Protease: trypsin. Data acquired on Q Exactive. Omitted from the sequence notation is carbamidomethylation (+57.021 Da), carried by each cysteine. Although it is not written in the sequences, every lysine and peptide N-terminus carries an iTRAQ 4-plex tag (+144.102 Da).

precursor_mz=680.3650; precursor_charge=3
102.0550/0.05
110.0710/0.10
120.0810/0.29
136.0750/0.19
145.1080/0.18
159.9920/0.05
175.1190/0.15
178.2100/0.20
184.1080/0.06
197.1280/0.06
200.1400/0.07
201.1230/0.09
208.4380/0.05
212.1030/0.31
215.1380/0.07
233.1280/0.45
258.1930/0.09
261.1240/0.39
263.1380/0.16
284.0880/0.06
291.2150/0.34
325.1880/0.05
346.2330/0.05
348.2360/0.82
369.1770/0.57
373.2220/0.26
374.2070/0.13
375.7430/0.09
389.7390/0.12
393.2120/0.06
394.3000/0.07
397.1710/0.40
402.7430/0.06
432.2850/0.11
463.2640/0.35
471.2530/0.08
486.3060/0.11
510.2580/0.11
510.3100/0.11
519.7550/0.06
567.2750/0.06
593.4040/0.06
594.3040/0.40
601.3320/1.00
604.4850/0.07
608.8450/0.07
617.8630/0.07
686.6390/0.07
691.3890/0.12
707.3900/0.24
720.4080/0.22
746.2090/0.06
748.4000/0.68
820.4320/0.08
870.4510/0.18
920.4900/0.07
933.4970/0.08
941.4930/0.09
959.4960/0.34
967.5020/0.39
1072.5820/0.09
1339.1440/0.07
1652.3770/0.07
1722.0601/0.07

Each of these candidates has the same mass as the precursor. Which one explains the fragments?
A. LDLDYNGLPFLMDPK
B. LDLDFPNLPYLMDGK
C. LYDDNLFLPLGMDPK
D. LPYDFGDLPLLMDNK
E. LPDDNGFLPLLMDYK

Candidate B: LDLDFPNLPYLMDGK.

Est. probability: 99%
Annotated peaks: b4 = 601.33 | y2 = 348.24 | b5 = 748.40 | internal PY-CO = 233.13 | y4 = 594.30 | internal PY = 261.12 | y7 = 967.50 | y3 = 463.26 | y1 = 291.22 | b7 = 959.50 | internal PN = 212.10 | imm(F) = 120.08 | b2 = 373.22 | y5 = 707.39 | a5 = 720.41 | imm(Y) = 136.08 | y6 = 870.45 | whole tag = 145.11 | internal LPY = 374.21 | b3 = 486.31 | b7-H2O = 941.49 | b8 = 1072.58 | b1 = 258.19 | internal PN-CO = 184.11 | internal PNL = 325.19